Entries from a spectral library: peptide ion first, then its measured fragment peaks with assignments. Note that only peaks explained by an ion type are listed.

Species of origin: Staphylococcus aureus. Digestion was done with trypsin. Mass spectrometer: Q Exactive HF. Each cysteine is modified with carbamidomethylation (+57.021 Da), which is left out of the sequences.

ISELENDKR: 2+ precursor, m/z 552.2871
84.045 7 imm E-H2O
84.081 10 imm K-NH3
86.097 100 imm L/I
102.055 17 imm E
158.093 7 y1-NH3
173.129 17 a2
175.119 43 y1
183.113 13 b2-H2O
189.087 11 internal-SE-CO
199.072 6 internal-SE-H2O
201.124 12 b2
215.139 9 internal-EL-CO
217.082 22 internal-SE
243.134 6 internal-EL
303.214 63 y2
312.156 14 b3-H2O
322.160 12 y5-H2O++
330.166 8 b3
387.709 9 y6++
443.225 6 y7-H2O++
495.746 9 y8++
532.284 16 y4
661.327 26 y5
774.411 25 y6
903.452 13 y7
990.485 21 y8
ID confidence: almost certain, 99%